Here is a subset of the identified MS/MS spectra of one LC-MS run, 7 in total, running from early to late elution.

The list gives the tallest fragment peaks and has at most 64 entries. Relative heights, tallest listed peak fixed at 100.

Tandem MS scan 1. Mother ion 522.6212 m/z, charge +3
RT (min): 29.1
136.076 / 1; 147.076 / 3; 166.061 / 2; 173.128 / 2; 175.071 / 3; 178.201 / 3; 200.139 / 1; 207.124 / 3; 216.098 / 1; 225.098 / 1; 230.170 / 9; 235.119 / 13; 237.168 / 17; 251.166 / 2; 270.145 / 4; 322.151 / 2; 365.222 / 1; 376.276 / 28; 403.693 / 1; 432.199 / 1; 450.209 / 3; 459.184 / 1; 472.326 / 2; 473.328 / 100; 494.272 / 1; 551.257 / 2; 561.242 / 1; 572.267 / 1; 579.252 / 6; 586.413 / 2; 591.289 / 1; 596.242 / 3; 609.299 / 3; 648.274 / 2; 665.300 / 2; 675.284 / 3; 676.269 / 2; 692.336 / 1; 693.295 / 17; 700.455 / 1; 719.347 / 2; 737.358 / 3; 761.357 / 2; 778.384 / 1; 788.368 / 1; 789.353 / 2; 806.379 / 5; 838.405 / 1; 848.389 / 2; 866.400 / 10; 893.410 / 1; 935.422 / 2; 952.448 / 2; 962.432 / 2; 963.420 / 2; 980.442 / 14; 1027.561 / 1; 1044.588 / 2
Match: SSLPHSQENLPK[TMT6plex] - 0.99
Ions assigned:
- 147.08: a2
- 175.07: b2
- 207.12: internal PH-CO
- 216.10: internal SQ
- 225.10: internal HS
- 230.17: whole tag
- 235.12: internal PH
- 237.17: y2²⁺
- 270.15: b3-H2O
- 322.15: internal PHS
- 376.28: y1
- 450.21: internal PHSQ
- 459.18: internal SQEN
- 473.33: y2
- 579.25: internal PHSQE
- 586.41: y3
- 591.29: b6-H2O
- 609.30: b6
- 693.30: internal PHSQEN
- 700.46: y4
- 719.35: b7-H2O
- 737.36: b7
- 838.41: a8
- 848.39: b8-H2O
- 866.40: b8
- 952.45: a9
- 962.43: b9-H2O
- 963.42: b9-NH3
- 980.44: b9
- 1027.56: y7-NH3
- 1044.59: y7

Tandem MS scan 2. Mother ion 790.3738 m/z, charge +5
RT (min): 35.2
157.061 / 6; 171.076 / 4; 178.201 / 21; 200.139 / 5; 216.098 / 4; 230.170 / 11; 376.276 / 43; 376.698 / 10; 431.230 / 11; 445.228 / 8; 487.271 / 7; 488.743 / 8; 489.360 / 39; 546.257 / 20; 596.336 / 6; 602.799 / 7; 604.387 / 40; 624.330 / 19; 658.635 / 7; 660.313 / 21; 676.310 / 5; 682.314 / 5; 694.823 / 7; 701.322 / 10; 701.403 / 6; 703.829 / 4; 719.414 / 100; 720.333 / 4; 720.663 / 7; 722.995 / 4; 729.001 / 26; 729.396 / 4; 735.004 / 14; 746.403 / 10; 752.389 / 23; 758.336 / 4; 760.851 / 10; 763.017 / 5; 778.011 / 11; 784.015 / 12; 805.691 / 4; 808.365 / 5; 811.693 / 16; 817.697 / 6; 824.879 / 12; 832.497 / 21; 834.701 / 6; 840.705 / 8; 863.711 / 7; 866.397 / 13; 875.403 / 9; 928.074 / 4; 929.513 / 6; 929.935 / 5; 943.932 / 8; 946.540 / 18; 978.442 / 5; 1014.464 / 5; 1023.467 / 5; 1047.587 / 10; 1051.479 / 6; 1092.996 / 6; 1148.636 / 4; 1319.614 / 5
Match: [TMT6plex]-EQHQHSDLDSNQTHSAGTM[Oxidation]TSSSSTTNIDDLK[TMT6plex] selected as M+1 - 0.99
Ions assigned:
- 216.10: internal TN
- 230.17: whole tag
- 376.28: y1
- 376.70: b4²⁺
- 445.23: b5²⁺
- 487.27: b2
- 488.74: b6²⁺
- 489.36: y2
- 546.26: b7²⁺
- 596.34: a3
- 602.80: b8²⁺
- 604.39: y3
- 624.33: b3
- 658.64: b15³⁺
- 660.31: b9²⁺
- 682.31: b16³⁺
- 694.82: b10-H2O²⁺
- 701.32: b17³⁺
- 701.40: y4-H2O
- 703.83: b10²⁺
- 719.41: y4
- 735.00: b18³⁺
- 752.39: b4
- 760.85: b11²⁺
- 784.02: b19³⁺
- 817.70: b20³⁺
- 824.88: b12²⁺
- 832.50: y5
- 866.40: b13-H2O²⁺
- 875.40: b13²⁺
- 929.51: y6-NH3
- 943.93: b14²⁺
- 946.54: y6
- 978.44: b15-H2O²⁺
- 1047.59: y7
- 1051.48: b17²⁺
- 1093.00: b18-H2O²⁺
- 1148.64: y8
- 1319.61: b9

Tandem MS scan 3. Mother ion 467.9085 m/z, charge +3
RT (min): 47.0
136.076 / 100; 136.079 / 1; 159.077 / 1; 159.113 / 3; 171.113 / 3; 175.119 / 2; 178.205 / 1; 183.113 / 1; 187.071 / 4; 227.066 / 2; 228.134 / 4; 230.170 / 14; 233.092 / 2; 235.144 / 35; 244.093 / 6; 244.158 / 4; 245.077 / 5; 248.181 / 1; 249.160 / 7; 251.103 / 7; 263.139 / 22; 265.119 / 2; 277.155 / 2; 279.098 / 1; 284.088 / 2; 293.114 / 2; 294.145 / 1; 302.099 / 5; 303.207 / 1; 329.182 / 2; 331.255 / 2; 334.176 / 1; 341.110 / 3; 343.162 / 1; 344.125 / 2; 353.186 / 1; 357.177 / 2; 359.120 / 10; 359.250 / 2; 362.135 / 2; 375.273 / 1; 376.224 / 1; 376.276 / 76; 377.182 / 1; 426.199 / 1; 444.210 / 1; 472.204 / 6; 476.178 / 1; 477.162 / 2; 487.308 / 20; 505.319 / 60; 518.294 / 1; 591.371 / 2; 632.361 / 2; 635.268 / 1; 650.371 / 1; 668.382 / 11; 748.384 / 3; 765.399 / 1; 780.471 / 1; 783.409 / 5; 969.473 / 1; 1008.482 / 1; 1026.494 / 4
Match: VYIGGEDYEK[TMT6plex] - 0.99
Ions assigned:
- 136.08: Imm-Y
- 159.08: internal GE-CO
- 171.11: internal IG
- 187.07: internal GE
- 227.07: internal ED-H2O
- 228.13: internal IGG
- 230.17: whole tag
- 235.14: a2
- 244.09: internal GGE
- 244.16: y2-H2O²⁺
- 245.08: internal ED
- 249.16: internal YI-CO
- 251.10: internal DY-CO
- 263.14: b2
- 265.12: internal YE-CO
- 277.16: internal YI
- 279.10: internal DY
- 284.09: internal GED-H2O
- 293.11: internal YE
- 302.10: internal GED
- 334.18: internal YIG
- 357.18: internal IGGE
- 359.12: internal GGED
- 359.25: y1-NH3
- 376.22: b3
- 376.28: y1
- 487.31: y2-H2O
- 505.32: y2
- 650.37: y3-H2O
- 668.38: y3
- 765.40: y4-H2O
- 783.41: y4
- 969.47: y6
- 1008.48: y7-H2O
- 1026.49: y7

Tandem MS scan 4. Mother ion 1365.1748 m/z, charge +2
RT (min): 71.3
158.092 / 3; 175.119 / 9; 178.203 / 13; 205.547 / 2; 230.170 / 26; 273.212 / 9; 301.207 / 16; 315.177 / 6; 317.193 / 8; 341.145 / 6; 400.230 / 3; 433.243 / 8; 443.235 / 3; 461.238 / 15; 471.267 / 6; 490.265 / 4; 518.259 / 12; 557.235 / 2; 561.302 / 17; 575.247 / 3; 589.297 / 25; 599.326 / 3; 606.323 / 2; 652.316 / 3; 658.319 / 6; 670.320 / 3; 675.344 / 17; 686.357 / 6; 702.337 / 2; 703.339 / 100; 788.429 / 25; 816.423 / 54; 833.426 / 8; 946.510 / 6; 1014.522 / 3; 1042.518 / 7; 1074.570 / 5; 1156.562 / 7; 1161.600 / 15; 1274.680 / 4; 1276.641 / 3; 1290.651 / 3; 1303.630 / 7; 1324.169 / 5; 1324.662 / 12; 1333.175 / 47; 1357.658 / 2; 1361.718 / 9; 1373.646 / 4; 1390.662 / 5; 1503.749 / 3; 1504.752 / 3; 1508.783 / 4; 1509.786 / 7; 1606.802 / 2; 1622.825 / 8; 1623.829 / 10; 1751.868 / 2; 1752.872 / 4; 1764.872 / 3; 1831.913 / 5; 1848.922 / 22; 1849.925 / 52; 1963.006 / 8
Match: [TMT6plex]-AC[Carbamidomethyl]GANLPENFSISQIFSQAM[Oxidation]AAR selected as M+1 - 0.99
Ions assigned:
- 158.09: y1-NH3
- 175.12: y1
- 230.17: whole tag
- 273.21: a1
- 301.21: b1
- 317.19: y3
- 341.15: internal PEN
- 400.23: y4-CH4SO
- 433.24: a2
- 461.24: b2
- 471.27: y5-CH4SO
- 490.27: a3
- 518.26: b3
- 561.30: a4
- 575.25: internal PENFS
- 589.30: b4
- 599.33: y6-CH4SO
- 675.34: a5
- 686.36: y7-CH4SO
- 703.34: b5
- 788.43: a6
- 816.42: b6
- 833.43: y8-CH4SO
- 946.51: y9-CH4SO
- 1014.52: a8
- 1042.52: b8
- 1074.57: y10-CH4SO
- 1156.56: b9
- 1161.60: y11-CH4SO
- 1274.68: y12-CH4SO
- 1303.63: b10
- 1361.72: y13-CH4SO
- 1373.65: b11-NH3
- 1390.66: b11
- 1503.75: b12
- 1504.75: b12 isotope
- 1508.78: y14-CH4SO
- 1509.79: y14-CH4SO isotope
- 1622.83: y15-CH4SO
- 1623.83: y15-CH4SO isotope
- 1751.87: y16-CH4SO
- 1752.87: y16-CH4SO isotope
- 1831.91: b15
- 1848.92: y17-CH4SO
- 1849.93: y17-CH4SO isotope

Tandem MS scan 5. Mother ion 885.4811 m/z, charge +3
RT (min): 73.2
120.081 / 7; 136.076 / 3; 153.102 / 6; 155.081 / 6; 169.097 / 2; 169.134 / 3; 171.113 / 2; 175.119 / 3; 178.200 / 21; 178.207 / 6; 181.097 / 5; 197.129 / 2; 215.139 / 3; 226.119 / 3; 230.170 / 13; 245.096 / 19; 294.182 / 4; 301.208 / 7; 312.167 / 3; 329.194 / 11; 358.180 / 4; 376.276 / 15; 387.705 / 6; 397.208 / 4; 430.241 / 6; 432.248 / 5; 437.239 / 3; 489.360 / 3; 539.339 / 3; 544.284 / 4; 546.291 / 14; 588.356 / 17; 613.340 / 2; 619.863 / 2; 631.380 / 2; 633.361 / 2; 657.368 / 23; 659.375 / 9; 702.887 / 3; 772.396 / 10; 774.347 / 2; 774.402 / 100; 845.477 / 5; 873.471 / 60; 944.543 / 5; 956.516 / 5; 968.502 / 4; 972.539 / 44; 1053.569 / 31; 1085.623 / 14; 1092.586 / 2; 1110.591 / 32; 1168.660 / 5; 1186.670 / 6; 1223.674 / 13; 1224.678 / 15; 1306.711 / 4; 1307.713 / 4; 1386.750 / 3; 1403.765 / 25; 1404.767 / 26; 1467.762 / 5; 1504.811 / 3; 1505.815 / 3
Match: [TMT6plex]-AMNLDVVLTPM[Oxidation]LGPALDLNTPGR selected as M+1 - 0.95
Ions assigned:
- 155.08: internal GP
- 169.10: internal PA
- 171.11: internal LG
- 175.12: y1
- 197.13: internal LT-H2O
- 215.14: internal LT
- 226.12: internal GPA
- 230.17: whole tag
- 245.10: internal PM[Oxidation]
- 301.21: b1
- 312.17: y3-NH3
- 329.19: y3
- 358.18: internal PM[Oxidation]L
- 397.21: internal PALD
- 430.24: y4
- 432.25: b2
- 544.28: y5
- 546.29: b3
- 631.38: a4
- 657.37: y6
- 659.38: b4
- 772.40: y7
- 774.40: b5
- 845.48: a6
- 873.47: b6
- 944.54: a7
- 956.52: y9
- 972.54: b7
- 1053.57: y10
- 1085.62: b8
- 1092.59: y11-H2O
- 1110.59: y11
- 1168.66: b9-H2O
- 1186.67: b9
- 1223.67: y12
- 1224.68: y12 isotope
- 1306.71: y13-CH4SO
- 1307.71: y13-CH4SO isotope
- 1403.77: y14-CH4SO
- 1404.77: y14-CH4SO isotope
- 1467.76: y14
- 1504.81: y15-CH4SO
- 1505.82: y15-CH4SO isotope

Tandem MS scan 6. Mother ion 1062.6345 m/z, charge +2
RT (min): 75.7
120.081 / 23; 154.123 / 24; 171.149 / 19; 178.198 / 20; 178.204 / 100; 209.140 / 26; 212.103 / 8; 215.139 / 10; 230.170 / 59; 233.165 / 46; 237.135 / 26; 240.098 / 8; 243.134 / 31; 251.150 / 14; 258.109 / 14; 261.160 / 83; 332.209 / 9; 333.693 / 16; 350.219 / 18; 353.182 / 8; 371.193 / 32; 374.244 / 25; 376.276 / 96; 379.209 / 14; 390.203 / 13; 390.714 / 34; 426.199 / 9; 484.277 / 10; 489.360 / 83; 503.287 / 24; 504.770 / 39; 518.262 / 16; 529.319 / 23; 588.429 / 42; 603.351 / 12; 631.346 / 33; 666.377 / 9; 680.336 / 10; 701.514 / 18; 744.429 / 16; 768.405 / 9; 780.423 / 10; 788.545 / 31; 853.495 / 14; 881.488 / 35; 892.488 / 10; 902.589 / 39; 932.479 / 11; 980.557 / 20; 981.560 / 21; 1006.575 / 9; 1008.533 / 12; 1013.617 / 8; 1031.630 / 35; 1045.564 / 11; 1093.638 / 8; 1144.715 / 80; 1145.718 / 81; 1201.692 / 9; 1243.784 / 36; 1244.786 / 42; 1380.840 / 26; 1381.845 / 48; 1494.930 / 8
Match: LFLEQIHVLENSLVLK[TMT6plex] - 0.99
Ions assigned:
- 120.08: Imm-F
- 209.14: internal HV-CO
- 215.14: internal LE-CO
- 230.17: whole tag
- 233.17: a2
- 237.14: internal HV
- 240.10: internal EQ-H2O
- 243.13: internal LE
- 251.15: internal IH
- 258.11: internal EQ
- 261.16: b2
- 350.22: internal IHV
- 353.18: internal LEQ-H2O
- 371.19: internal LEQ
- 374.24: b3
- 376.28: y1
- 379.21: internal QIH
- 390.20: internal FLE
- 484.28: internal LEQI
- 489.36: y2
- 503.29: b4
- 518.26: internal FLEQ
- 588.43: y3
- 603.35: a5
- 631.35: b5
- 701.51: y4
- 744.43: b6
- 788.55: y5
- 853.50: a7
- 881.49: b7
- 902.59: y6
- 980.56: b8
- 981.56: b8 isotope
- 1013.62: y7-H2O
- 1031.63: y7
- 1093.64: b9
- 1144.72: y8
- 1145.72: y8 isotope
- 1243.78: y9
- 1244.79: y9 isotope
- 1380.84: y10

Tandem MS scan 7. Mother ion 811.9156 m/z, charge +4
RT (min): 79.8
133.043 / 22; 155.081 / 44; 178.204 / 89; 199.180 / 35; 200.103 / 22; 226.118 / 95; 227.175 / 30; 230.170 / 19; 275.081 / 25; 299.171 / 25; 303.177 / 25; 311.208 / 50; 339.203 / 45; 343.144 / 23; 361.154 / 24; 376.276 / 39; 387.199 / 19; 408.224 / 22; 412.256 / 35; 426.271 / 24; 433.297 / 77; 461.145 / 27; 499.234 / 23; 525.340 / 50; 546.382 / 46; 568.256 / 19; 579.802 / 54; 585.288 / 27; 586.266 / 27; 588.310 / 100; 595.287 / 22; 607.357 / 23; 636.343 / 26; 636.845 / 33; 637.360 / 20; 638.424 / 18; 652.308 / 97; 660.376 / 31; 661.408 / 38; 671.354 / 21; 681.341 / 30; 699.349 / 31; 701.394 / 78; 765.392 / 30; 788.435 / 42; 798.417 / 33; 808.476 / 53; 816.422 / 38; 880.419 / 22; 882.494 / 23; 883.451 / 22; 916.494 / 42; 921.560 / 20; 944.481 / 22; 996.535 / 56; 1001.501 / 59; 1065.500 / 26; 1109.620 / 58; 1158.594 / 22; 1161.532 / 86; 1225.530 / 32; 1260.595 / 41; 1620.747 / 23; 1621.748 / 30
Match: IIAQVLEDNLLPGAIC[Carbamidomethyl]SLVC[Carbamidomethyl]GGADIGTTM[Oxidation]AR - 0.90
Ions assigned:
- 133.04: Imm-C(cam)
- 199.18: a2
- 226.12: internal PGA
- 227.18: b2
- 275.08: internal C[Carbamidomethyl]GG
- 299.17: internal AQV
- 339.20: internal LPGA
- 343.14: internal IC[Carbamidomethyl]S-H2O
- 361.15: internal IC[Carbamidomethyl]S
- 412.26: internal IAQV
- 426.27: b4
- 499.23: internal PGAIC[Carbamidomethyl]
- 525.34: b5
- 586.27: internal PGAIC[Carbamidomethyl]S
- 588.31: y6-CH4SO
- 595.29: y5
- 638.42: b6
- 652.31: y6
- 701.39: y7-CH4SO
- 765.39: y7
- 816.42: y8-CH4SO
- 880.42: y8
- 882.49: b8
- 944.48: y10-CH4SO
- 996.54: b9
- 1001.50: y11-CH4SO
- 1065.50: y11
- 1109.62: b10
- 1161.53: y12-CH4SO
- 1225.53: y12
- 1260.60: y13-CH4SO
- 1620.75: y16-CH4SO
- 1621.75: y16-CH4SO isotope

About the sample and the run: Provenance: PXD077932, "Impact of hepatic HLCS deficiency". Biological source: Mus musculus. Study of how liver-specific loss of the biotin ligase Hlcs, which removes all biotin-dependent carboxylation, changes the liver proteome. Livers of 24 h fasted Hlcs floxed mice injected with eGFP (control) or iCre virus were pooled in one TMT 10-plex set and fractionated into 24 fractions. Sample details: run type: fraction series; material: liver; genotype: Hlcs floxed; time: 24 h fasted; tmt mix: eGFP-injected control and iCre-injected Hlcs liver knockout; fraction: 10. For digestion, trypsin was used. Mass spectrometer Orbitrap Fusion Lumos, fragmentation HCD.